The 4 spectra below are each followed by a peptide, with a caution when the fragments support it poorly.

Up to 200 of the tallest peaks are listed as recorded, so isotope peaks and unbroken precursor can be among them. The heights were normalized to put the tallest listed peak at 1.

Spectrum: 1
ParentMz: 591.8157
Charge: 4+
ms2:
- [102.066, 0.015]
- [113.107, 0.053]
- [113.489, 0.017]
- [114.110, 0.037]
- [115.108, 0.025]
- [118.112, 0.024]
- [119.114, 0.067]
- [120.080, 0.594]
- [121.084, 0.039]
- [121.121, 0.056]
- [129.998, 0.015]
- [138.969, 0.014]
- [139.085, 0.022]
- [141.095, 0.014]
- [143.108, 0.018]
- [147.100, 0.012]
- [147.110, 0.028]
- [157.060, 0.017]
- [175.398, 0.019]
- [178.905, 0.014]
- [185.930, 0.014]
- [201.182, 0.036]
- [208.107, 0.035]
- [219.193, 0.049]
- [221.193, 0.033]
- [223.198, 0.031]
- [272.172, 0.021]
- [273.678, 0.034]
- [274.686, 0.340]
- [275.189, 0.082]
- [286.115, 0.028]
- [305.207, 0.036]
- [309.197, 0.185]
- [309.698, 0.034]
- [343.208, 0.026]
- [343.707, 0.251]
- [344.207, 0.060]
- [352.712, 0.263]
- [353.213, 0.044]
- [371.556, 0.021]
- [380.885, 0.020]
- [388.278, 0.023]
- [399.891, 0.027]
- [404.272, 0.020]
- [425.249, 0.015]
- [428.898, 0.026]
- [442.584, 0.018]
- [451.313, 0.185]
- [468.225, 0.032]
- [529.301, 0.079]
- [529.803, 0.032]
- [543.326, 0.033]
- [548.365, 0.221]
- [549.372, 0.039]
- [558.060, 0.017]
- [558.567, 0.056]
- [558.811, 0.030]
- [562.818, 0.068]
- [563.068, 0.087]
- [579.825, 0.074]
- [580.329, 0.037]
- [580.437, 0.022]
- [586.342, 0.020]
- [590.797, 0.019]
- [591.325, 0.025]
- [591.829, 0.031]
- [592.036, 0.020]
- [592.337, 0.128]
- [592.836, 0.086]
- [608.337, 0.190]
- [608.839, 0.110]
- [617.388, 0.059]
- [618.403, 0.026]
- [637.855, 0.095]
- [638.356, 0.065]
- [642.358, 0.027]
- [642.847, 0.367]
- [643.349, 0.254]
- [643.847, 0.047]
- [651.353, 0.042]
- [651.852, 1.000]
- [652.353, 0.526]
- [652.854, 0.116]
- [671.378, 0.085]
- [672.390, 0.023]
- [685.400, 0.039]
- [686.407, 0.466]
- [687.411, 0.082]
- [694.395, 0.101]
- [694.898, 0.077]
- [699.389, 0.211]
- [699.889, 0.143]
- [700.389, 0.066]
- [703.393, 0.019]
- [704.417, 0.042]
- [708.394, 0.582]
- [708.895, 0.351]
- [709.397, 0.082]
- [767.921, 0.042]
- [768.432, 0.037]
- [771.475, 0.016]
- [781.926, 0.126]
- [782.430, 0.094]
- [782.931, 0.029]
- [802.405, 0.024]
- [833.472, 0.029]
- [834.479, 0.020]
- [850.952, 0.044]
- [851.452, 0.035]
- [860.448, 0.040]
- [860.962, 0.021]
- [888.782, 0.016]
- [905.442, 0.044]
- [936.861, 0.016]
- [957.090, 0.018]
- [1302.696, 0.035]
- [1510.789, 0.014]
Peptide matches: {"(itraq8)-VSRPAGNATGSLFSS(ph)PK(itraq8)": "confident, 99%"}
Monoisotopic mass: 2363.2460 Da; Residues the ladder does not order: S2-A8, S14-S15
Fragment ions:
651.852: b11++
708.394: b12++
652.353: b11++ isotope
642.847: b11-H2O++
708.895: b12++ isotope
274.686: y2++
352.712: y4-H3PO4++
643.349: b11-H2O++ isotope
548.365: y2
699.389: b12-H2O++
608.337: b10++
451.313: y1
309.197: y3-H3PO4++
699.889: b12-H2O++ isotope
781.926: b13++
652.854: b11++ 2nd isotope
608.839: b10++ isotope
782.430: b13++ isotope
709.397: b12++ 2nd isotope
275.189: y2++ isotope
529.301: b8++
579.825: b9++
119.114: tag reporter
700.389: b12-H2O++ 2nd isotope
617.388: y3-H3PO4
121.121: tag reporter
113.107: tag reporter
643.847: b11-H2O++ 2nd isotope
353.213: y4-H3PO4++ isotope
704.417: y4-H3PO4
549.372: y2 isotope
580.329: b9++ isotope
114.110: tag reporter
1302.696: b11
309.698: y3-H3PO4++ isotope
529.803: b8++ isotope
782.931: b13++ 2nd isotope
115.108: tag reporter
118.112: tag reporter
404.272: b1

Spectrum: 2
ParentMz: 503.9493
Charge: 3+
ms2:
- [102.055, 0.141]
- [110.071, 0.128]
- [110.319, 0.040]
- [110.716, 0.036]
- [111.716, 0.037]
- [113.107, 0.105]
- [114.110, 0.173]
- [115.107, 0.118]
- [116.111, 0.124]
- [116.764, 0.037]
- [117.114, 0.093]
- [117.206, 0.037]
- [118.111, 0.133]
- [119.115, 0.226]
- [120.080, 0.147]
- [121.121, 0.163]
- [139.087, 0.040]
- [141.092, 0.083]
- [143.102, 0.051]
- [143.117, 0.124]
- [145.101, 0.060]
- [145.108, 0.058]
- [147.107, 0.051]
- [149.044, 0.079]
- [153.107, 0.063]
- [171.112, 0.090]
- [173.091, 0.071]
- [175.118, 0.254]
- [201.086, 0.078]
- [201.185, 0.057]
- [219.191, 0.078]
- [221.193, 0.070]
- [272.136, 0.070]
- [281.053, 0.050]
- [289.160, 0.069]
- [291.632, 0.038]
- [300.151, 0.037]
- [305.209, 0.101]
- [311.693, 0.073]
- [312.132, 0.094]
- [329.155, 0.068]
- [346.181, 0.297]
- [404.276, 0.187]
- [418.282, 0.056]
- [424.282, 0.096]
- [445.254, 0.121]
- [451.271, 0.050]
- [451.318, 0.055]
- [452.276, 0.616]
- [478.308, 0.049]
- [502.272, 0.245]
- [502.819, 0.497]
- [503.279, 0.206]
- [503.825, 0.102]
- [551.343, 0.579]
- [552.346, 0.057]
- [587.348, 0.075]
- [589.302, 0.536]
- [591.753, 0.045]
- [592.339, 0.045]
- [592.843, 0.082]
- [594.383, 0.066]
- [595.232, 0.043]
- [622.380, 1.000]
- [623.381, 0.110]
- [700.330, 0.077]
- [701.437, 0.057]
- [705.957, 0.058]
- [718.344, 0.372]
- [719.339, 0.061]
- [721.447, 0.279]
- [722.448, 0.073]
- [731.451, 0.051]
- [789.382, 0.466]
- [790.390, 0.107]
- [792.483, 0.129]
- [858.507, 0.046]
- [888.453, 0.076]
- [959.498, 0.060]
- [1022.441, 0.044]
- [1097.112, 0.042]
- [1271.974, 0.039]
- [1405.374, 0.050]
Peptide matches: {"(itraq8)-FVAVAESGVGNR": "confident, 99%"}
Monoisotopic mass: 1508.8254 Da; Residues the ladder does not order: none
Fragment ions:
622.380: b3
452.276: b1
551.343: b2
589.302: y6
789.382: y8
718.344: y7
346.181: y3
721.447: b4
175.118: y1
502.272: y5
119.115: tag reporter
114.110: tag reporter
121.121: tag reporter
102.055: E immonium
118.111: tag reporter
792.483: b5
116.111: tag reporter
143.117: internal-VA-CO
445.254: y4
115.107: tag reporter
623.381: b3 isotope
790.390: y8 isotope
113.107: tag reporter
305.209: intact tag
424.282: a1
117.114: tag reporter
171.112: internal-VA
201.086: internal-AE
700.330: y7-H2O
888.453: y9
722.448: b4 isotope
173.091: internal-AE-CO
272.136: y2-NH3
289.160: y2
329.155: y3-NH3
594.383: a3
959.498: y10
552.346: b2 isotope
300.151: internal-VAE

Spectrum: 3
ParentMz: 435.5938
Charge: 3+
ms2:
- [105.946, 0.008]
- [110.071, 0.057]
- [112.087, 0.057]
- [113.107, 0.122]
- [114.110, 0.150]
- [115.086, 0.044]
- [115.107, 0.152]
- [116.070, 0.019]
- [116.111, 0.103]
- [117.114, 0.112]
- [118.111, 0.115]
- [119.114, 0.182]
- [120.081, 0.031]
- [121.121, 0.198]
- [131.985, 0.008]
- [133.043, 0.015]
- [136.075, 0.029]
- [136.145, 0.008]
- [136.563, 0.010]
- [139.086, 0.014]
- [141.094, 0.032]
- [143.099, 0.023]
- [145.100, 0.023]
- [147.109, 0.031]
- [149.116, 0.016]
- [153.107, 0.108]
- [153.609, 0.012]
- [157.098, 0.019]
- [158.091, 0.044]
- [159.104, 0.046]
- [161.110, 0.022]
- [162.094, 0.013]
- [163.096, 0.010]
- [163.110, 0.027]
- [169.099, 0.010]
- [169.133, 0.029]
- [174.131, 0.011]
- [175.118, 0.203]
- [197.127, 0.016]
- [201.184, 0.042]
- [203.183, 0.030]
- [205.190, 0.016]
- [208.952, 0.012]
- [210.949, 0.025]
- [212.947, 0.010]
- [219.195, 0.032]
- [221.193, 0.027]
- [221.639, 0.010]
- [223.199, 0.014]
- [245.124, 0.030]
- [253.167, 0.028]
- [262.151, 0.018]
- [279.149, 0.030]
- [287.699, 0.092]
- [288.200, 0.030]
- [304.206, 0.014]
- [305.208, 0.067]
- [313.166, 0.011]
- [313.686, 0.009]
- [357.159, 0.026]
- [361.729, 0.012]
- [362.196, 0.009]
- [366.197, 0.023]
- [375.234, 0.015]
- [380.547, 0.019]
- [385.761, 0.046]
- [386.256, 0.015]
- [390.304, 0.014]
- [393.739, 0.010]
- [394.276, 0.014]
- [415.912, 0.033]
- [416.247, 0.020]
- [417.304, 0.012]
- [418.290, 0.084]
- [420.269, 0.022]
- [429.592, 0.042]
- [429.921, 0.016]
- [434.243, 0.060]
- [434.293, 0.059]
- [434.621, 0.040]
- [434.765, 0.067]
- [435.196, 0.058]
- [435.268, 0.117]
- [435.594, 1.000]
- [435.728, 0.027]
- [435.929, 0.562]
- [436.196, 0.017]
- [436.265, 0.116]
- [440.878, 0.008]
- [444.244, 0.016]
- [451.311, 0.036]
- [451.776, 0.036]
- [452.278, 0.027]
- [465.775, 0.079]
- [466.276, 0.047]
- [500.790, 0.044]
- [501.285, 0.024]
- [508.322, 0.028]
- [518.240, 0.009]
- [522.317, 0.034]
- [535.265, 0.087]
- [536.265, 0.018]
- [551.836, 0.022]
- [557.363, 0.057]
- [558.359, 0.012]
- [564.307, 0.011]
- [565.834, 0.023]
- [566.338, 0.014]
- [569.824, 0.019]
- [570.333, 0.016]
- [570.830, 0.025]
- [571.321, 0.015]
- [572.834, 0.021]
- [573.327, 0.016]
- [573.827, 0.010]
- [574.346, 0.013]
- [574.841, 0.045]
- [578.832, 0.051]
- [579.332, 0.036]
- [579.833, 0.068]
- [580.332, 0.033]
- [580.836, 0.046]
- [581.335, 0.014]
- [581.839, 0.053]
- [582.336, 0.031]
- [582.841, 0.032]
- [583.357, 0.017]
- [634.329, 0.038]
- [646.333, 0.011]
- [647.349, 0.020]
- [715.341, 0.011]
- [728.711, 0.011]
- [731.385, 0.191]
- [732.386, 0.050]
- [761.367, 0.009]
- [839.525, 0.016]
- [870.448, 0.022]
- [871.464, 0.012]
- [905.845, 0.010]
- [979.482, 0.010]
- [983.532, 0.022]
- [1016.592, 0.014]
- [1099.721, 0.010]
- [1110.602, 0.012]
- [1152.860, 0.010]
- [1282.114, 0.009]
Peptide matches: {"(itraq8)-IRPVC(cam)LSR": "confident, 99%"}
Monoisotopic mass: 1303.7701 Da; Residues the ladder does not order: none
Fragment ions:
435.594: precursor+++
435.929: precursor+++ isotope
175.118: y1
121.121: tag reporter
731.385: y6
119.114: tag reporter
115.107: tag reporter
114.110: tag reporter
113.107: tag reporter
436.265: precursor+++ 2nd isotope
118.111: tag reporter
117.114: tag reporter
116.111: tag reporter
287.699: b2++
535.265: y4
418.290: b1
465.775: b5++
557.363: b2-NH3
112.087: R-NH3 immonium
732.386: y6 isotope
466.276: b5++ isotope
385.761: b4++
158.091: y1-NH3
429.592: precursor-H2O+++
634.329: y5
522.317: b6++
245.124: y2-NH3
288.200: b2++ isotope
357.159: internal-PVC(cam)
565.834: b7++
366.197: y6++
870.448: y7-NH3
536.265: y4 isotope
262.151: y2
444.244: y7++
429.921: precursor-NH3+++
375.234: y3
133.043: C(cam) immonium
390.304: a1
566.338: b7++ isotope
518.240: y4-NH3

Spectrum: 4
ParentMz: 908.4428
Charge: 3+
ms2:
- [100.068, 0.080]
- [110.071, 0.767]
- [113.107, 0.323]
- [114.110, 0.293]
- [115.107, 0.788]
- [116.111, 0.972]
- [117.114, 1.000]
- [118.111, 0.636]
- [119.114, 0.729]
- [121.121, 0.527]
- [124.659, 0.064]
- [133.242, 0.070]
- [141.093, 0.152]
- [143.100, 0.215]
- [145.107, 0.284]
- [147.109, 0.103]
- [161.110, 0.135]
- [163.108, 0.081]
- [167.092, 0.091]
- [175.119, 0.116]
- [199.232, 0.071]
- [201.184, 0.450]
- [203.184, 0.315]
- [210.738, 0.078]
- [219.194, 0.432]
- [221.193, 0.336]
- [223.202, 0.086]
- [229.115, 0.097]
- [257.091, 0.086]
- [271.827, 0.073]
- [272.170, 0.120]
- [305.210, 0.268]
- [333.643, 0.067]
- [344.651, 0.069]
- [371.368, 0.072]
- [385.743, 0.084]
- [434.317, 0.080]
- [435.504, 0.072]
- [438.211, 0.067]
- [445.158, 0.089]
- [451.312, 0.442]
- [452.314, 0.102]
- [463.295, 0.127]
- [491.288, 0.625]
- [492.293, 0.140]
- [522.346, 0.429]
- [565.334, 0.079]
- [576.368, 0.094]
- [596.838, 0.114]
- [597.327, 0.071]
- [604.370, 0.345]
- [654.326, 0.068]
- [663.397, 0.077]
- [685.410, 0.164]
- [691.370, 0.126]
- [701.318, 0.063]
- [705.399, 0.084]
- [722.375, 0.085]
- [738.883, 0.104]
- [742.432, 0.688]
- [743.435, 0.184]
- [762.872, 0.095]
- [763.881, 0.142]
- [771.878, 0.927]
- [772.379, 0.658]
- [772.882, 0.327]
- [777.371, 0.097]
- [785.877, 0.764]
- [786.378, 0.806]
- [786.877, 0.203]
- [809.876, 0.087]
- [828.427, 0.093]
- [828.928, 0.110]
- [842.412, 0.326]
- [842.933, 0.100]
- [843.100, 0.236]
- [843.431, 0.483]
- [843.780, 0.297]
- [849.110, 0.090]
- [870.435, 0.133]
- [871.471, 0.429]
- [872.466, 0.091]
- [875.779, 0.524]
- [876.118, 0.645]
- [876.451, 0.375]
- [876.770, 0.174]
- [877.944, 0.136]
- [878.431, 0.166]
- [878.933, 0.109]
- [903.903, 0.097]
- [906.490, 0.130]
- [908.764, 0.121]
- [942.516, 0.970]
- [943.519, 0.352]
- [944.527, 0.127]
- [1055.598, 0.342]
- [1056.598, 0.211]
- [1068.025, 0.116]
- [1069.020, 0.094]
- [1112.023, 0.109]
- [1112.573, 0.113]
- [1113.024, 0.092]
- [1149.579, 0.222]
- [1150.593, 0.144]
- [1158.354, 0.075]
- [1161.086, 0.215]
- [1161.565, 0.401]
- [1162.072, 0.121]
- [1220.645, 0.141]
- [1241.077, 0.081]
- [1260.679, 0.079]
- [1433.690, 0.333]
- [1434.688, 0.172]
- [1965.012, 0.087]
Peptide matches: {"(itraq8)-WITNSNEASS(ph)GHIAEGYAK(itraq8)": "tentative, 60%", "(itraq8)-WITNSNEAS(ph)SGHIAEGYAK(itraq8)": "doubtful, 35%"}
The site of the modification is ambiguous.
Fragment ions (best match):
117.114: tag reporter
116.111: tag reporter
942.516: y6
786.378: b12-H3PO4++ isotope
115.107: tag reporter
110.071: H immonium
785.877: b12-H3PO4++
119.114: tag reporter
742.432: y4
876.118: precursor-H3PO4+++ isotope
118.111: tag reporter
491.288: b1
121.121: tag reporter
875.779: precursor-H3PO4+++
451.312: y1
871.471: y5
522.346: y2
876.451: precursor-H3PO4+++ 2nd isotope
943.519: y6 isotope
604.370: b2
1055.598: y7
1433.690: b11-H3PO4
842.412: b13-H3PO4++
113.107: tag reporter
114.110: tag reporter
305.210: intact tag
1149.579: b7
1056.598: y7 isotope
786.877: b12-H3PO4++ 2nd isotope
743.435: y4 isotope
1434.688: b11-H3PO4 isotope
685.410: y3
492.293: b1 isotope
877.944: b14-H3PO4++
906.490: b5
463.295: a1
944.527: y6 2nd isotope
1068.025: y18-H3PO4++
596.838: y8++
738.883: y12-H3PO4++
452.314: y1 isotope
576.368: a2

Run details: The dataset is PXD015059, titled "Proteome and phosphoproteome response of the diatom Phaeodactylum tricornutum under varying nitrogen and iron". The sample originates from Phaeodactylum tricornutum. The protease used was trypsin. The experiment used LTQ Orbitrap Velos as its mass spectrometer.